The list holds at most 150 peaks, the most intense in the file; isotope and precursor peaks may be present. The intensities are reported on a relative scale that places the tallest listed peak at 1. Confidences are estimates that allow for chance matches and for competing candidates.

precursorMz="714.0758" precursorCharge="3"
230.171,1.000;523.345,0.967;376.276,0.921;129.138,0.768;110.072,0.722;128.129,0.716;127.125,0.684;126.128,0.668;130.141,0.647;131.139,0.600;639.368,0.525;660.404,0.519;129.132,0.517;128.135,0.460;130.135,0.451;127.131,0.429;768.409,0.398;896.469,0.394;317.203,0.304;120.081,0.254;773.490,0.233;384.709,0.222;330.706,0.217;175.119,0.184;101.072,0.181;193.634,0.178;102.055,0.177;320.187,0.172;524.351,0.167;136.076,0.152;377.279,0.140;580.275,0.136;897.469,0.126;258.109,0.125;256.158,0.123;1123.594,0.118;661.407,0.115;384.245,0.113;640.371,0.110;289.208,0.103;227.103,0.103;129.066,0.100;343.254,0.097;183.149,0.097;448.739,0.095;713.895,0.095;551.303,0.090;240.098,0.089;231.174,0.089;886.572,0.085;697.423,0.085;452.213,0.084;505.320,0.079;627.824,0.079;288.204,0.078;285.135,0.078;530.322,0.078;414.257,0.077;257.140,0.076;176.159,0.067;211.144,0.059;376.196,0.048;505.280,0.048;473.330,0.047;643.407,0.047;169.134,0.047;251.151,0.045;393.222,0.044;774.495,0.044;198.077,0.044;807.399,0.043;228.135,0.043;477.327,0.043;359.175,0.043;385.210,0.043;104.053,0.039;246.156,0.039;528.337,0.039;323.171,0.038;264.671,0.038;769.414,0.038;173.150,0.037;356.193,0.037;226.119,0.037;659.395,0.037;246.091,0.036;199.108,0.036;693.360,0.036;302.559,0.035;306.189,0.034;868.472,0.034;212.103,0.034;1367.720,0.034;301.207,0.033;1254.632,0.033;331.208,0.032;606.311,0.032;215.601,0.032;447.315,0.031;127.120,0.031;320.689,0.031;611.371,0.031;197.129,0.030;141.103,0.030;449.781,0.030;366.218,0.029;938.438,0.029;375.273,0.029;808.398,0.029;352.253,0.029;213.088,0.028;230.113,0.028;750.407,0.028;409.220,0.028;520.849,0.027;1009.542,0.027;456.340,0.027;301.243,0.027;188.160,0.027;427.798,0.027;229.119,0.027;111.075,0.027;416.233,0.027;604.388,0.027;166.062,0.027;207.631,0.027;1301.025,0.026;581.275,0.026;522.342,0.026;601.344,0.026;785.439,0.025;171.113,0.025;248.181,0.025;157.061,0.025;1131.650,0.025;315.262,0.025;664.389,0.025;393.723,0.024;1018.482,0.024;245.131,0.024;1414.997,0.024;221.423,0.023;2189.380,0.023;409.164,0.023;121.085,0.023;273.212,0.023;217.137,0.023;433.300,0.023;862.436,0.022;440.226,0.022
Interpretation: [TMT6plex]-SPPQEQINMLLHFK[TMT6plex] - very strong, 99%
Matched intensity: 78%
Peak assignments:
m/z 230.171: tag ion
m/z 523.345: y2
m/z 376.276: y1
m/z 129.138: reporter
m/z 110.072: immonium H
m/z 128.129: reporter
m/z 127.125: reporter
m/z 126.128: reporter
m/z 130.141: reporter
m/z 131.139: reporter
m/z 639.368: b4
m/z 660.404: y3
m/z 129.132: reporter
m/z 128.135: reporter
m/z 130.135: reporter
m/z 127.131: reporter
m/z 768.409: b5
m/z 896.469: b6
m/z 317.203: b1
m/z 120.081: immonium F
m/z 773.490: y4
m/z 330.706: y3(2+)
m/z 101.072: immonium Q
m/z 102.055: immonium E
m/z 524.351: y2 isotope
m/z 377.279: y1 isotope
m/z 580.275: internal PPQEQ
m/z 897.469: b6 isotope
m/z 258.109: internal QE
m/z 1123.594: b8
m/z 661.407: y3 isotope
m/z 640.371: b4 isotope
m/z 289.208: a1
m/z 240.098: internal QE-H2O
m/z 231.174: tag ion isotope
m/z 886.572: y5
m/z 452.213: internal PPQE
m/z 285.135: internal HF
m/z 414.257: b2
m/z 257.140: internal HF-CO
m/z 251.151: internal LH
m/z 774.495: y4 isotope
m/z 228.135: internal IN
m/z 359.175: internal INM
m/z 104.053: immonium M
m/z 323.171: internal PPQ
m/z 769.414: b5 isotope
m/z 356.193: internal QIN
m/z 226.119: internal PQ
m/z 246.091: internal NM
m/z 693.360: internal PPQEQI
m/z 868.472: a6
m/z 1367.720: b10
m/z 1254.632: b9
m/z 331.208: y3(2+) isotope
m/z 127.120: reporter
m/z 611.371: a4
m/z 230.113: internal QE-CO
m/z 750.407: b5-H2O
m/z 111.075: immonium H isotope
m/z 581.275: internal PPQEQ isotope
m/z 1131.650: y7
m/z 245.131: internal ML
m/z 121.085: immonium F isotope
m/z 217.137: internal ML-CO

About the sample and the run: Sample from Mus musculus. Sample conditions: material: skeletal muscle. Peptides were produced with trypsin as the protease. For these measurements the instrument was Q Exactive HF.